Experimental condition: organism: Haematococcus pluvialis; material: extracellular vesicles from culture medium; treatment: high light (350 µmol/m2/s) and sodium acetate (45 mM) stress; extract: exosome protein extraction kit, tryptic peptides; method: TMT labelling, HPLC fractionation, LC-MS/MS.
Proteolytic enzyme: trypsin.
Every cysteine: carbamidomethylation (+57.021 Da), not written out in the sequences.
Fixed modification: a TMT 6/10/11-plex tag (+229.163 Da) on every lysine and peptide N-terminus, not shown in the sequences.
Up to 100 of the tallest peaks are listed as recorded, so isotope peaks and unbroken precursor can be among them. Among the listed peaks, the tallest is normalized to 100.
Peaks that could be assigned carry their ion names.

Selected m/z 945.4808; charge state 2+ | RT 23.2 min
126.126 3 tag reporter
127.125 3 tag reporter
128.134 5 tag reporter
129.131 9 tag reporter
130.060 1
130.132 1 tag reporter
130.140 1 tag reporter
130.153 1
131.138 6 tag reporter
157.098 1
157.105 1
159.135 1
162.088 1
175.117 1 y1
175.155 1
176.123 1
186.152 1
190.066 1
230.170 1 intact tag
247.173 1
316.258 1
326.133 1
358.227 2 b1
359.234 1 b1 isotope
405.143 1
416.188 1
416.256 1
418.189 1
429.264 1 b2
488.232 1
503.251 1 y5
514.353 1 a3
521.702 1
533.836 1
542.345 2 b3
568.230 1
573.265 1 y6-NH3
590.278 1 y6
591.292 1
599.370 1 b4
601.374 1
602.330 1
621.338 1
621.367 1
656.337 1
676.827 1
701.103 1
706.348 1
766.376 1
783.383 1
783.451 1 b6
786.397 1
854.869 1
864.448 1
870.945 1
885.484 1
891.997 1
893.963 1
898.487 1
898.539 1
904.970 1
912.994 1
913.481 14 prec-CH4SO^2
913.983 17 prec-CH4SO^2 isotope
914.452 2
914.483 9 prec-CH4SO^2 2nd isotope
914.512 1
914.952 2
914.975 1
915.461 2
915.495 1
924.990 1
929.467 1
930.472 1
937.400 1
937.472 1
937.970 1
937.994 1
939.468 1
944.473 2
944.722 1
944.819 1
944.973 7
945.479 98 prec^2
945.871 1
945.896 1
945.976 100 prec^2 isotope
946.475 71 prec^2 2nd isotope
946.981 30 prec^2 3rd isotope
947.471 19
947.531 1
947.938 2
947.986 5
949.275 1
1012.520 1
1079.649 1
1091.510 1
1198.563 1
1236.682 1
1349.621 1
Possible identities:
- QALGPSLM(+15.99)QESPSSGR [90%]
Mods: oxidation on M8 | Error: -2.4 ppm | Bonds covered: 8 of 15 | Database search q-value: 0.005